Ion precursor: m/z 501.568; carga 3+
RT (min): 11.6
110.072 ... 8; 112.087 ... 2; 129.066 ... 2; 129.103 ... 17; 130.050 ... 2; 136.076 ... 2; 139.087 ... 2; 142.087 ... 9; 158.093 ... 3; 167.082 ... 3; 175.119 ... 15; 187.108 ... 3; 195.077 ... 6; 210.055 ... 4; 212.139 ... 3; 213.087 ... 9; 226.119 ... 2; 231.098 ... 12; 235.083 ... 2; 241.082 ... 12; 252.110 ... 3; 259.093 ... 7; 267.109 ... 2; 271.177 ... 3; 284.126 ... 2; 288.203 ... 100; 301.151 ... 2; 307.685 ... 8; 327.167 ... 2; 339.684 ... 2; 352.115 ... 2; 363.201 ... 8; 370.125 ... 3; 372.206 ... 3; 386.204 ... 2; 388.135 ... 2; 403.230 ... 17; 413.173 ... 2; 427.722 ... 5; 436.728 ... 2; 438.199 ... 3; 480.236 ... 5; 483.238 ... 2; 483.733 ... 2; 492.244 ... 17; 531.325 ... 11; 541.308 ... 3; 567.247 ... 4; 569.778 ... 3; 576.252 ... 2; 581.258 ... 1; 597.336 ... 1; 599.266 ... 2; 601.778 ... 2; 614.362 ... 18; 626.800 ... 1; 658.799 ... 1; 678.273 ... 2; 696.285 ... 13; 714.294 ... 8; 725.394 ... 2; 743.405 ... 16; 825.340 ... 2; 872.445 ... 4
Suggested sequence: K(+58.01)NHEEEM(+15.99)KDLR
Assignment confidence: leaning
Observed mass: 1501.682 Da
Fragment annotation: 288.203 [y2] | 614.362 [y5-CH4SO] | 403.230 [y3] | 743.405 [y6-CH4SO] | 175.119 [y1] | 241.082 [int. EE-H2O] | 231.098 [int. EE-CO] | 531.325 [y4] | 110.072 [imm. H] | 307.685 [y5-CH4SO++] | 259.093 [int. EE] | 480.236 [prec-CH4SO+++] | 567.247 [b4] | 872.445 [y7-CH4SO] | 370.125 [int. EEE-H2O] | 569.778 [y9-CH4SO++] | 271.177 [y2-NH3] | 252.110 [int. NH] | 158.093 [y1-NH3] | 267.109 [int. HE] | 301.151 [b2] | 413.173 [b6++] | 601.778 [y9++] | 388.135 [int. EEE] | 825.340 [b6] | 386.204 [y3-NH3] | 112.087 [imm. R-NH3] | 339.684 [y5++] | 658.799 [y10++] | 626.800 [y10-CH4SO++]

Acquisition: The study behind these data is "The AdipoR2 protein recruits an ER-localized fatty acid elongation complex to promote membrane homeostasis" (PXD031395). Species listed for the study: Caenorhabditis elegans and Homo sapiens. Sample conditions: strain: HEK293; material: cells; genotype: HA::AdipoR2 stable expression; extract: anti-HA immunoprecipitate; method: Q Exactive HF, HCD. The proteins underwent trypsin digestion. The data were collected using HCD fragmentation.